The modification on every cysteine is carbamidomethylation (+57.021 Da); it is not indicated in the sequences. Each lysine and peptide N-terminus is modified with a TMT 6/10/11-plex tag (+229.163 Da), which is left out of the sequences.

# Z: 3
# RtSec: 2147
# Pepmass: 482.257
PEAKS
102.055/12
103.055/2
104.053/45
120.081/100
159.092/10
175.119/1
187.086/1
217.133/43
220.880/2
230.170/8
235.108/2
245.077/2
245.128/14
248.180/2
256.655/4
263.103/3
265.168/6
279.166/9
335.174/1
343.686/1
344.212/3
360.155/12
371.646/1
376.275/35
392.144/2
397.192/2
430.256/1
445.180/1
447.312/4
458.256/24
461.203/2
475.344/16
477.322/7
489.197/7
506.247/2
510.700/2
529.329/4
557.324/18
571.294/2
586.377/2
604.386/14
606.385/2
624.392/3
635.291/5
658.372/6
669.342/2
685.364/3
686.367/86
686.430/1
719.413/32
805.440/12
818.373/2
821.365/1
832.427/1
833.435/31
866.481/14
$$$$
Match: EM(+15.99)EWFTK
ID confidence: firm, 98%
Formula: C61[13C]8H103N11[15N]2O18S; Theoretical neutral mass: 1443.7474 Da; Backbone bonds with an ion: 5 of 6; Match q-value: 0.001; Measured neutral mass: 1443.749 Da
Assigned peaks: y1 376.275, y2 477.322, y3 624.392, b2 506.247, b3 635.291, b4 821.365, y3-H2O 606.385, b3-CH4SO 571.294, imm. E 102.055, imm. M 104.053, imm. F 120.081, imm. W 159.092, intact tag 230.170

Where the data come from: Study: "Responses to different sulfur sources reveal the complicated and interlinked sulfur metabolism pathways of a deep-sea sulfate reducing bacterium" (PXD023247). Derived from Oceanidesulfovibrio marinus. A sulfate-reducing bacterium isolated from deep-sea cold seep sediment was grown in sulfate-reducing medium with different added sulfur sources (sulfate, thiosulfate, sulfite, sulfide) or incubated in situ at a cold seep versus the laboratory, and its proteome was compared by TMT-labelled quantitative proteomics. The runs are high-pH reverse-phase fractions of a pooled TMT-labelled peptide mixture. Recorded for this sample: run type: fraction series; strain: CS1; material: cells. The digesting enzyme was trypsin. Note that the data were acquired on Q Exactive Plus with HCD fragmentation.